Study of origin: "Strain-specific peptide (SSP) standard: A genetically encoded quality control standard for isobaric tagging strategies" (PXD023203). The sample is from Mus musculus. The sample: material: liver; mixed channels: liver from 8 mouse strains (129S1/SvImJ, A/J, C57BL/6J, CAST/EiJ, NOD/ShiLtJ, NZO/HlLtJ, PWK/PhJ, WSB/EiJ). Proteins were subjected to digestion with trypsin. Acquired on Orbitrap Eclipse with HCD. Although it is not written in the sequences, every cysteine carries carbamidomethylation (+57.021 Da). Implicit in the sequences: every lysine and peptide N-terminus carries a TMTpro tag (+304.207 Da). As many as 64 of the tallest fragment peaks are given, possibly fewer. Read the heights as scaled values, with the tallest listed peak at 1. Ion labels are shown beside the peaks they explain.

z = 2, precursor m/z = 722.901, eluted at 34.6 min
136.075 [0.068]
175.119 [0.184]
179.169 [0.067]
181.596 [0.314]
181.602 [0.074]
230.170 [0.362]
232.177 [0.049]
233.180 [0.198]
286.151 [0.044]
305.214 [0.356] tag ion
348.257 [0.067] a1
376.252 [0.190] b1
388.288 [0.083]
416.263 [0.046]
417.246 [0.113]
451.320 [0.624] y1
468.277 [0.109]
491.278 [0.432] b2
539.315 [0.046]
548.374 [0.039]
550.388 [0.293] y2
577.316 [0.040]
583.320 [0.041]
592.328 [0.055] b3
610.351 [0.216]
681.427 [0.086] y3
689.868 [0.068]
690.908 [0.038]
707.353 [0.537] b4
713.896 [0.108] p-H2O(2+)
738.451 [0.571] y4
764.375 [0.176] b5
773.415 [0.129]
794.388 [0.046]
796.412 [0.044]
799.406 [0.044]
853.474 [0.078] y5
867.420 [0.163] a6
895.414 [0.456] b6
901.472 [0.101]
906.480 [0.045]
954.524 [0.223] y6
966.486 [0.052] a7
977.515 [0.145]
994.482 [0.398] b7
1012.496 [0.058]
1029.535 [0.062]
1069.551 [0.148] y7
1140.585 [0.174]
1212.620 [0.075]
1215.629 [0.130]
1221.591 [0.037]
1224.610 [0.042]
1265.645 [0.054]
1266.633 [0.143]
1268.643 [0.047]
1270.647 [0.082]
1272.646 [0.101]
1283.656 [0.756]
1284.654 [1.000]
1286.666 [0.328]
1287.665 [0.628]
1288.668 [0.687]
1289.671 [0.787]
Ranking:
#1 ADTDGMVK - confident, 99%
Modifications: only the fixed ones
Formula: C49[13C]14H107N11[15N]4O20S
Monoisotopic mass: 1443.7889 Da
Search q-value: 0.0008
Taxon: Mus musculus
Measured neutral mass: 1443.787 Da
Termini: one end was not made by the enzyme